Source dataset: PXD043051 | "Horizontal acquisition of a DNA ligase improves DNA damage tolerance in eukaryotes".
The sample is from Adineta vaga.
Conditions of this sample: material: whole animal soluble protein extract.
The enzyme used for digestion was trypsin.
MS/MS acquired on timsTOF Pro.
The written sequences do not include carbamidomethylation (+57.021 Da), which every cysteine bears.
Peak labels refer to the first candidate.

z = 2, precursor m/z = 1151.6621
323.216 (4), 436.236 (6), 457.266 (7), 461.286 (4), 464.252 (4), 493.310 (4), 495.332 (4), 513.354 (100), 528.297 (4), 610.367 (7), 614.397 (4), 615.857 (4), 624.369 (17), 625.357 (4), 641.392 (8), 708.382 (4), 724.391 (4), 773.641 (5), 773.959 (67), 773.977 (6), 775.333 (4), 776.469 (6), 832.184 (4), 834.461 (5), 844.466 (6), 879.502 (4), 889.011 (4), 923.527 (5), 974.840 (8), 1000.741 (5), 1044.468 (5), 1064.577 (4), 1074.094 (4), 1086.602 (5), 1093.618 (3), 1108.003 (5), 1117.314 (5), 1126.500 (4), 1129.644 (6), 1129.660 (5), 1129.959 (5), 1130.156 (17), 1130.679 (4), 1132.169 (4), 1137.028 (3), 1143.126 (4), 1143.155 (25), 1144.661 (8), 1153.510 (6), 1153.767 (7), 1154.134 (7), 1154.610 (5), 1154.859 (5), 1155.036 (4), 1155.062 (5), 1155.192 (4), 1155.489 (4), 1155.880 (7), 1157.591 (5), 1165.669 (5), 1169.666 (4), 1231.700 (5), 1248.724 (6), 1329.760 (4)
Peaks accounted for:
y4	513.35
y14(2+)	773.96
y17(2+)	923.53
b4	457.27
b5	528.30
b6	641.39
y5-18	610.37
y16-17(2+)	879.50
prec-17(2+)	1143.16
Possible identities:
* TLLEALDAVIPPSRPTDKPLR | 0.90
Calculated mass: 2301.3056 Da
Error: +1.7 ppm
Cleavages seen: 5 of 20
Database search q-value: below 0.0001
Measured neutral mass: 2301.310 Da
Order taken from the database: T1-E4, A8-D17, K18-R21